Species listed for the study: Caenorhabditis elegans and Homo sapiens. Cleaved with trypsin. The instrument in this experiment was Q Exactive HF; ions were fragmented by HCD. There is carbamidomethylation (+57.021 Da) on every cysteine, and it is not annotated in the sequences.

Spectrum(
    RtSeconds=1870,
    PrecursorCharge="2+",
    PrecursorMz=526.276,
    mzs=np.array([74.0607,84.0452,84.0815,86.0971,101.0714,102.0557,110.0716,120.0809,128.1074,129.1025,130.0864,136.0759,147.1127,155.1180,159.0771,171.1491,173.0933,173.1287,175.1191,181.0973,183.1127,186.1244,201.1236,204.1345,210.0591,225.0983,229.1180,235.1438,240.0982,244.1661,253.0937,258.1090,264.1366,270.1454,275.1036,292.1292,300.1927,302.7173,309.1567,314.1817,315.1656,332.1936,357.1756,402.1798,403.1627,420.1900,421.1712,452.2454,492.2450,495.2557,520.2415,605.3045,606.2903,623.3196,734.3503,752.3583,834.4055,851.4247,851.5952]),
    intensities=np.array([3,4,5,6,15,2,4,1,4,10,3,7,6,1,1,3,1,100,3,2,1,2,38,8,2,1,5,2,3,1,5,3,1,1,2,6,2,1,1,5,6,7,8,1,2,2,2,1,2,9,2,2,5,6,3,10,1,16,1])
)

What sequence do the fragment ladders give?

The neutral mass is 1050.537 Da for the 2+ precursor at m/z 526.276.

Beginning at water plus a proton (19.018), read the y ions from the C-terminus:
y1 147.1127: +128.0949 = K
y2 204.1345: +57.0218 = G
y3 332.1936: +128.0591 = Q
y4 495.2557: +163.0621 = Y
y5 623.3196: +128.0639 = Q
y6 752.3583: +129.0387 = E
y7 851.4247: +99.0664 = V
MH+ exceeds the last y ion by 200.12, corresponding to maybe L/I + S, or T + V; order not shown

We read the b series from the N-terminus, starting from a proton (1.007):
b2 201.1236: +200.1163 = maybe L/I + S, or T + V; order not shown
b3 300.1927: +99.0691 = V

Partial sequence: [200.1163 Da]VEQYQGK.

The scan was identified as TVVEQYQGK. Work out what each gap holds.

The gap of 200.1163 is TV, calculated 200.116.
Peptide mass: 1050.535 Da (calculated).

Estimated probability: 0.99
Annotated peaks: a2 = 173.1287 | b2 = 201.1236 | y7 = 851.4247 | Q immonium = 101.0714 | y6 = 752.3583 | y1-H2O = 129.1025 | y4 = 495.2557 | internal-VEQ = 357.1756 | y2 = 204.1345 | y3 = 332.1936 | Y immonium = 136.0759 | y5 = 623.3196 | y1 = 147.1127 | internal-QY = 292.1292 | y3-NH3 = 315.1656 | internal-VE = 229.1180 | y5-NH3 = 606.2903 | K-NH3 immonium = 84.0815 | y3-H2O = 314.1817 | E-H2O immonium = 84.0452 | a1 = 74.0607 | y1-NH3 = 130.0864 | internal-EQ = 258.1090 | internal-EQ-H2O = 240.0982 | y6-H2O = 734.3503 | internal-EQY-H2O = 403.1627 | b3 = 300.1927 | internal-VEQY = 520.2415 | E immonium = 102.0557 | internal-EQY = 421.1712 | y2-H2O = 186.1244 | internal-QYQ = 420.1900 | y7-NH3 = 834.4055 | b2-H2O = 183.1127 | internal-QY-CO = 264.1366